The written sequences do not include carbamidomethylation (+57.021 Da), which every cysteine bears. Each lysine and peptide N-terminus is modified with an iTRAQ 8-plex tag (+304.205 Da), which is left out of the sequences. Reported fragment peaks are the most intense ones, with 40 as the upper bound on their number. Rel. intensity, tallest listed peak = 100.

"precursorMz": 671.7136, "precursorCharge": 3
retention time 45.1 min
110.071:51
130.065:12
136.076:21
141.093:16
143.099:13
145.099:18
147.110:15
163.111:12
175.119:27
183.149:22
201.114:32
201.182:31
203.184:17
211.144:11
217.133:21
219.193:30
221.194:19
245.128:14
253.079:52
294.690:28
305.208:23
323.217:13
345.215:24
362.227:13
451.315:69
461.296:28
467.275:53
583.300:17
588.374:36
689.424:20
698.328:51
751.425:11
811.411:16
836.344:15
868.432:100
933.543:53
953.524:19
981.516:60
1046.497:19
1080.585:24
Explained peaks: y1 451.32, y2 588.37, y2²⁺ 294.69, y3 689.42, y3²⁺ 345.22, y5 933.54, y5²⁺ 467.28, b2 583.30, b3 698.33, b4 811.41, b5 868.43, b6 981.52, b7 1080.59, a6 953.52, PF-CO internal 217.13, PF internal 245.13, Imm-H 110.07, Imm-Y 136.08
Call: YDDIGLVPFTHK - firm, 99%
Modified residues: only the fixed ones
Molecular formula: C80[13C]14H145N21[15N]2O25
Theoretical neutral mass: 2012.1192 Da
Error: -0.1 ppm
Intensity explained: 60%
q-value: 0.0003
Measured neutral mass: 2012.119 Da

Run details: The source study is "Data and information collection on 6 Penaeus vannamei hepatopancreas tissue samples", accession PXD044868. The sample under study is from Penaeus vannamei. Proteolysis was carried out with trypsin. What were the spectra measured on? Q Exactive HF.